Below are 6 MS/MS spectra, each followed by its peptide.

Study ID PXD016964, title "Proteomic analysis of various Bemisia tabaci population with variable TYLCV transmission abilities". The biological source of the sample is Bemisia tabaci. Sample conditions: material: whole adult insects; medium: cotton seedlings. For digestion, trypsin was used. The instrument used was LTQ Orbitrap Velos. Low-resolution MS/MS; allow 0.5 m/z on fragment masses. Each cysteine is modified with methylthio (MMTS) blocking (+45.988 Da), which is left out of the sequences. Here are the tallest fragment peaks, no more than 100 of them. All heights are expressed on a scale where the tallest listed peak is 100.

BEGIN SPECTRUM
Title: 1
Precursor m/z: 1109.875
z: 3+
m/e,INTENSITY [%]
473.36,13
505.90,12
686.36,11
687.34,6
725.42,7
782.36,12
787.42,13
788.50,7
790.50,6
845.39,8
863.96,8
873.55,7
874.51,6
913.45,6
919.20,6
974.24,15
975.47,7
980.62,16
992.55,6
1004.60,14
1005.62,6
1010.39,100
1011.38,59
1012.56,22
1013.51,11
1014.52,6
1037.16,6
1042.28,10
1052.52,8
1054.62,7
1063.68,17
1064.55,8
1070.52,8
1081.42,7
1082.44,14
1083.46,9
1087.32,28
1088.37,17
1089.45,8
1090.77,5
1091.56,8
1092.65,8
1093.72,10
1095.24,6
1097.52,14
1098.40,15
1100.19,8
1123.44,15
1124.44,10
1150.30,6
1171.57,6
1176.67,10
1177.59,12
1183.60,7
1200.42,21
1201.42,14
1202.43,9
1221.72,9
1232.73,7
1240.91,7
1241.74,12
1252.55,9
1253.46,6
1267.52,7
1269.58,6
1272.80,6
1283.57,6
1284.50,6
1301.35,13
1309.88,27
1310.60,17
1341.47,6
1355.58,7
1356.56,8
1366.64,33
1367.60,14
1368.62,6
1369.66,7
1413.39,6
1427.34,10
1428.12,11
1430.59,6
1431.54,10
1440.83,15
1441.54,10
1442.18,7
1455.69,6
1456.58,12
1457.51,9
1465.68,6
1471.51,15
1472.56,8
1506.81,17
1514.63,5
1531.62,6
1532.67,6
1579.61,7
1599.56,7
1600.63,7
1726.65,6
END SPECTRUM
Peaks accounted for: [(505.90, "y9++"), (782.36, "y7+"), (790.50, "y14++"), (863.96, "y15++"), (974.24, "b8+"), (980.62, "b17++"), (1004.60, "y26+++ or y18-NH3++"), (1010.39, "y9+"), (1011.38, "y9+ isotope"), (1042.28, "y27+++"), (1063.68, "y19++"), (1087.32, "b9+"), (1088.37, "b9+ isotope"), (1123.44, "y10+"), (1124.44, "y10+ isotope"), (1176.67, "y21++"), (1200.42, "b10+"), (1201.42, "b10+ isotope"), (1252.55, "y11+"), (1253.46, "y11+ isotope"), (1309.88, "y23++"), (1341.47, "b12-NH3+"), (1366.64, "y12+ or y24++"), (1369.66, "b24++"), (1427.34, "b25++"), (1431.54, "y25-H2O++"), (1440.83, "y25++"), (1455.69, "b26++"), (1465.68, "y13+"), (1471.51, "b13+"), (1472.56, "b13+ isotope"), (1579.61, "y14+"), (1599.56, "b14+"), (1600.63, "b14+ isotope"), (1726.65, "y15+")]
Ranking:
* NSIMCLHEIITGLQFNVNELPMGHDGLQR with an M+2 precursor - 98%
Formula: C142H229N41O43S4 | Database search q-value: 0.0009 | Protein match: DRBM domain-containing protein (BEMITA_LOCUS1306, A0A9P0A0V4) | Protein positions: 144-172

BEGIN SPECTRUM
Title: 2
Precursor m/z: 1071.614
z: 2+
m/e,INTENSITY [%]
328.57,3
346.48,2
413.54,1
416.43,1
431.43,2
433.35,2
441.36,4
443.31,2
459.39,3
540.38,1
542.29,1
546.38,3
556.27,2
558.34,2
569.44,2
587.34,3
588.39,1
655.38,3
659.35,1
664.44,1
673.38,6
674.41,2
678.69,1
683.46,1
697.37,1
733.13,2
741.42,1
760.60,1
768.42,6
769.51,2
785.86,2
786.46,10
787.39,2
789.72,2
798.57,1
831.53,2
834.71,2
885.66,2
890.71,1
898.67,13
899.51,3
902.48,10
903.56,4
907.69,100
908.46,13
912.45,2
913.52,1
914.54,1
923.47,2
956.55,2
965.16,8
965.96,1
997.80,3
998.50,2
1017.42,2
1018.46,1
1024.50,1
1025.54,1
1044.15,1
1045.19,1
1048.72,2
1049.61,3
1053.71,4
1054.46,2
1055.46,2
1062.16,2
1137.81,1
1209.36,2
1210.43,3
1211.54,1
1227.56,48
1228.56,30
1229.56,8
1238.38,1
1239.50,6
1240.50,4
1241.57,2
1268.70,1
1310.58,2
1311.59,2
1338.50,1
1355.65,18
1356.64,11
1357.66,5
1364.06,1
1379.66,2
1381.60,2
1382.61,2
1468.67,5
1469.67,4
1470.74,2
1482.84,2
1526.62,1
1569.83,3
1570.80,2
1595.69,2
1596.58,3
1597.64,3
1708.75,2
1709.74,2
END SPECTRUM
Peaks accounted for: [(433.35, "y4+"), (546.38, "y5+"), (655.38, "b6-H2O+"), (673.38, "b6+"), (674.41, "b6+ isotope"), (768.42, "b7-H2O+"), (769.51, "b7-H2O+ isotope"), (786.46, "b7+"), (787.39, "b7+ isotope"), (898.67, "y17-H2O++"), (902.48, "y9+"), (903.56, "y9+ isotope"), (907.69, "y17++"), (965.16, "y18++"), (1017.42, "y10+"), (1018.46, "y10+ isotope"), (1062.16, "prec-H2O++"), (1227.56, "y12+"), (1228.56, "y12+ isotope"), (1239.50, "b11+"), (1240.50, "b11+ isotope"), (1310.58, "b12+"), (1311.59, "b12+ isotope"), (1355.65, "y13+"), (1356.64, "y13+ isotope"), (1381.60, "b13+"), (1382.61, "b13+ isotope"), (1569.83, "y15+"), (1570.80, "y15+ isotope"), (1595.69, "b15+"), (1708.75, "b16+"), (1709.74, "b16+ isotope")]
Ranking:
* VIDPFTIKPIDAATIITNAK with an M+1 precursor - 99%
Formula: C99H165N23O29 | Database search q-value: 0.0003 | Protein match: transketolase (BEMITA_LOCUS270, A0A9N9ZYM0) | Protein positions: 583-602

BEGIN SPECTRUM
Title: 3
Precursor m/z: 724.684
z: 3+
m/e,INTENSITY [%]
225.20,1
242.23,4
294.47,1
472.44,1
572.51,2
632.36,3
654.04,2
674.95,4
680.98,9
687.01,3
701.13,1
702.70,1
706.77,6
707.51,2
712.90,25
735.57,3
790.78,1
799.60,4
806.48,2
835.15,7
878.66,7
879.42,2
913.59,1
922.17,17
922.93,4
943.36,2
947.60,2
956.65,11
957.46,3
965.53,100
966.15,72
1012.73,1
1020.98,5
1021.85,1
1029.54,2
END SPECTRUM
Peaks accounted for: [(242.23, "b2+"), (572.51, "y12++"), (632.36, "y7+"), (654.04, "y13++"), (680.98, "y20-H2O+++"), (687.01, "y20+++"), (735.57, "y14++"), (799.60, "y15++"), (806.48, "y9+"), (835.15, "y16++"), (878.66, "y17++"), (922.17, "y18++"), (943.36, "y10+"), (956.65, "y19-H2O++"), (965.53, "y19++"), (1029.54, "y20++")]
Ranking:
* IQSSSAQYYTVHSSQGGSGVK with an M+1 precursor - 99%
Formula: C92H143N27O34 | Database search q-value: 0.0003 | Protein match: BAT2 N-terminal domain-containing protein (BEMITA_LOCUS12004, A0A9P0AL31) | Protein positions: 2426-2446

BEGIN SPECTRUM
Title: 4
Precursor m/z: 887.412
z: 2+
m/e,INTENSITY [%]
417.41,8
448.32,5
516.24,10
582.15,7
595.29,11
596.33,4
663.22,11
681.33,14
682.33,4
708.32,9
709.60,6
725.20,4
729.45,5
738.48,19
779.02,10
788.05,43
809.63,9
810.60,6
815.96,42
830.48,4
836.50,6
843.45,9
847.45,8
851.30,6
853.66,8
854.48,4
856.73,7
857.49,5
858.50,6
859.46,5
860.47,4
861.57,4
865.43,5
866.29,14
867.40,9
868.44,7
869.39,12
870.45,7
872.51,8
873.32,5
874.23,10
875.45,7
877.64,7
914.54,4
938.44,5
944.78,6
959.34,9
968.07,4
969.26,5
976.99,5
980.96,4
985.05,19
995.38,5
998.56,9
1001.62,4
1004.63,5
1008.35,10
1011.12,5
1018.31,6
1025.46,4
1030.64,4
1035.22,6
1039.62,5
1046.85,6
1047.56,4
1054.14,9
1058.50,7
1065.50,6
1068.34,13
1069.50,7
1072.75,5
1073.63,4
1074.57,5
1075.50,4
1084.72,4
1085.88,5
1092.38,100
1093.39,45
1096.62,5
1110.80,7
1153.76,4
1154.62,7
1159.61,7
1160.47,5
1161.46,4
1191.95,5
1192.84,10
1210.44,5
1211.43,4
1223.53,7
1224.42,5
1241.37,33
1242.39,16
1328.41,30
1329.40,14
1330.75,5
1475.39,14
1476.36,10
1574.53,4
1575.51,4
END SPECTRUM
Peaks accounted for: [(595.29, "y5+"), (596.33, "y5+ isotope"), (663.22, "b6-H2O+"), (681.33, "b6+"), (682.33, "b6+ isotope"), (708.32, "y6+"), (738.48, "y13++"), (788.05, "y14++"), (866.29, "y8+"), (867.40, "y8+ isotope"), (995.38, "y9+"), (1065.50, "b10+"), (1092.38, "y10+"), (1093.39, "y10+ isotope"), (1241.37, "y11+"), (1242.39, "y11+ isotope"), (1328.41, "y12+"), (1329.40, "y12+ isotope"), (1475.39, "y13+"), (1476.36, "y13+ isotope"), (1574.53, "y14+"), (1575.51, "y14+ isotope")]
Ranking:
* VVVFSCPEGTIFDDAK with an M+1 precursor - 99%
Formula: C79H121N17O25S2 | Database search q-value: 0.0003 | Protein match: Chitin-binding type-2 domain-containing protein (BEMITA_LOCUS10246, A0A9P0ACS8) | Protein positions: 1135-1150

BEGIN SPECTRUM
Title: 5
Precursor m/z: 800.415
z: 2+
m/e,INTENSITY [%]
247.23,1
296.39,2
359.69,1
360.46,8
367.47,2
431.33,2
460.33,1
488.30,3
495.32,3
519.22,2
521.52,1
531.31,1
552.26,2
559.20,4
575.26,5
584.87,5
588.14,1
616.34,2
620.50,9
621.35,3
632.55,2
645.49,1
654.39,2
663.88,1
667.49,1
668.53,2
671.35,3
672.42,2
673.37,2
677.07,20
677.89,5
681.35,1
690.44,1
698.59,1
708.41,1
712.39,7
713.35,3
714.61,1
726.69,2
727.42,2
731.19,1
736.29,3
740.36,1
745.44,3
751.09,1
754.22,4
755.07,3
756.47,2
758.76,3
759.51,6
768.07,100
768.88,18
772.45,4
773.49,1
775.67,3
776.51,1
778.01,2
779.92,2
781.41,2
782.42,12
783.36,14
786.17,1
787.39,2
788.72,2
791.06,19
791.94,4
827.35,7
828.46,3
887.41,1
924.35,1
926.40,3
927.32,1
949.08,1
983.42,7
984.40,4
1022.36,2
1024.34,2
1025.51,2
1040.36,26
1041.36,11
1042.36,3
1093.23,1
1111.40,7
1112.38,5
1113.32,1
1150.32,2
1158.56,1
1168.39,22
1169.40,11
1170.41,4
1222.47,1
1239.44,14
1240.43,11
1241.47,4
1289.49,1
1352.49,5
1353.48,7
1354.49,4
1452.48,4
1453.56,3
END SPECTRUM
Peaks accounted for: [(559.20, "b6+"), (575.26, "y5+"), (584.87, "y12++"), (620.50, "y13++ or b13++"), (677.07, "y14++ or b14++"), (712.39, "y6+"), (713.35, "y6+ isotope"), (754.22, "b9-H2O+"), (772.45, "b9+"), (773.49, "b9+ isotope"), (791.06, "prec-H2O++"), (827.35, "y7+"), (828.46, "y7+ isotope"), (926.40, "y8+"), (927.32, "y8+ isotope"), (983.42, "y9+"), (984.40, "y9+ isotope"), (1024.34, "b11+"), (1025.51, "b11+ isotope"), (1040.36, "y10+"), (1041.36, "y10+ isotope"), (1168.39, "y12+"), (1169.40, "y12+ isotope"), (1239.44, "y13+"), (1352.49, "y14+"), (1353.48, "b14+"), (1354.49, "b14+ isotope"), (1452.48, "b15+"), (1453.56, "b15+ isotope")]
Ranking:
* M[+15.9949]VLAGAGGVDHSEIVK with an M+1 precursor - 99%
Formula: C68H115N19O23S | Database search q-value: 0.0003 | Protein match: Mitochondrial-processing peptidase subunit beta (BEMITA_LOCUS2702, A0A9P0C9D3) | Protein positions: 227-242

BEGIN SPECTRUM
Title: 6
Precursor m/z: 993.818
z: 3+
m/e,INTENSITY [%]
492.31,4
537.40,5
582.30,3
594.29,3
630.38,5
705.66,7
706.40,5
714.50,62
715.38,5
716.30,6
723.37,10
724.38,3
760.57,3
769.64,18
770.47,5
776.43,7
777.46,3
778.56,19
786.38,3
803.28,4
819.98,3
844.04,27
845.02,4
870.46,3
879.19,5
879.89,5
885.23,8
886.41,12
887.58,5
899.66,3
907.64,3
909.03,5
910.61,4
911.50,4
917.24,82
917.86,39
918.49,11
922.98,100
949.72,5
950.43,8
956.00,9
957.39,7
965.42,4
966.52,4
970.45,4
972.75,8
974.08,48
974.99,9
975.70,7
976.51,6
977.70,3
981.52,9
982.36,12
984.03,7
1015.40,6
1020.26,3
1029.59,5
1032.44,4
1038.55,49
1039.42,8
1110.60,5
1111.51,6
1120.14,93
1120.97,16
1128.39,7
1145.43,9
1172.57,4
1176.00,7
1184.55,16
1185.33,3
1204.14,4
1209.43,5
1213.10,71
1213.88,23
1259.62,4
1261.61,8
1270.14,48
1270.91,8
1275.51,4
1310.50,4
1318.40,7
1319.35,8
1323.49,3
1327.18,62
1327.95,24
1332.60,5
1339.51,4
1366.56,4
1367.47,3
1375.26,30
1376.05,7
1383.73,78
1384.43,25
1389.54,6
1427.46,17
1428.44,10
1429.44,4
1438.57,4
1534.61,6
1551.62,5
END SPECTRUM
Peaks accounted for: [(492.31, "y5+"), (714.50, "y15++"), (716.30, "y7+"), (723.37, "b7-NH3+"), (724.38, "b7-NH3+ isotope"), (769.64, "y16-H2O++"), (778.56, "y16++"), (844.04, "y17++"), (886.41, "y9+"), (887.58, "y9+ isotope"), (917.24, "y18++"), (922.98, "y26+++"), (956.00, "y27+++"), (957.39, "y10+"), (974.08, "y19++"), (1032.44, "b9+"), (1038.55, "y20++"), (1120.14, "y21++"), (1145.43, "b10+"), (1172.57, "y12+"), (1184.55, "y22++"), (1213.10, "y23++"), (1259.62, "y13+"), (1270.14, "y24++"), (1327.18, "y25++"), (1383.73, "y26++"), (1427.46, "y15+"), (1428.44, "y15+ isotope"), (1551.62, "b13+")]
Ranking:
* IVLNNGEYEIFMQPASSQAGLHSSNSGK with an M+1 precursor - 99%
Formula: C128H200N36O44S | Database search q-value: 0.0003